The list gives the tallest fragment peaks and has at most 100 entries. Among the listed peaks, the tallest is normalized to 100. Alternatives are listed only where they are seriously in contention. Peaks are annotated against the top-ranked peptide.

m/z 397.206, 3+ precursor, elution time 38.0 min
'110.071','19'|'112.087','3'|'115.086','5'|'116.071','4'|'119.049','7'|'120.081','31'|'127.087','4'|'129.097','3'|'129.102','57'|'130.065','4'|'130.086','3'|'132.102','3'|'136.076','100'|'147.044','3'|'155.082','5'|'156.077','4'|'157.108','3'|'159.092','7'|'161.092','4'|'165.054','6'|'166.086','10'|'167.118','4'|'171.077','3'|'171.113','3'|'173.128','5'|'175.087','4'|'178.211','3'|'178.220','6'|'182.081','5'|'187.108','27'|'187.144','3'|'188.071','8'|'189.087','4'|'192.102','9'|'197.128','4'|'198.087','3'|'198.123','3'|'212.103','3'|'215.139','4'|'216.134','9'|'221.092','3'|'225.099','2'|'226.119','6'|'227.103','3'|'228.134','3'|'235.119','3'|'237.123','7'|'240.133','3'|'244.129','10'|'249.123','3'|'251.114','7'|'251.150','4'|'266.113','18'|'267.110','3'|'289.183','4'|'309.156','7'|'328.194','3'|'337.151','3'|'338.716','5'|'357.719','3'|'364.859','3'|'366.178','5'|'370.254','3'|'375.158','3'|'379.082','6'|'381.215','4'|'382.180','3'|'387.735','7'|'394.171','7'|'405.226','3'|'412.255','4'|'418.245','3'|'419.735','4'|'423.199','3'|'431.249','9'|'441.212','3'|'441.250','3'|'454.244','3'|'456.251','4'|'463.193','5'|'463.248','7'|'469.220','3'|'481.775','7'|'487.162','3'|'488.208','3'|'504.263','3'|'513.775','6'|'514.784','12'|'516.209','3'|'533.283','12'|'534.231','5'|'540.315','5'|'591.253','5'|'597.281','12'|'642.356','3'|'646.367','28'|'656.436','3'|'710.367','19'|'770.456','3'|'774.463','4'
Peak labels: 166.086 -> y1 +F, 469.220 -> y3 +RM[+15.9949], 235.119 -> y3^2, 597.281 -> y4 +Q, 710.367 -> y5 +L, 419.735 -> y6^2 +K, 463.248 -> y7^2 +S, 513.775 -> y8^2 +T, 249.123 -> y2-CH4SO, 405.226 -> y3-CH4SO, 533.283 -> y4-CH4SO, 646.367 -> y5-CH4SO, 774.463 -> y6-CH4SO, 387.735 -> y6-CH4SO^2, 431.249 -> y7-CH4SO^2, 454.244 -> y7-H2O^2, 481.775 -> y8-CH4SO^2, 237.123 -> a2, 112.087 -> imm(R-NH3), 120.081 -> imm(F), 136.076 -> imm(Y)
Peptide: YTSKLQRM[+15.9949]F (secure)
Chemical formula: C53H84N14O15S | Calculated mass: 1188.5961 Da | Species: Homo sapiens | Observed mass: 1188.596 Da | Order taken from the database: R7-M8

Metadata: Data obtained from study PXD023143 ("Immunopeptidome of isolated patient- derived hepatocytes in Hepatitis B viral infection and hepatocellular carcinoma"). Species sampled: Homo sapiens. Recorded for this sample: extract: HLA-I bound peptides (immunoprecipitation). No protease step here; the peptides were measured undigested. Peptides were fragmented with HCD and the spectra were recorded on Orbitrap Fusion Lumos.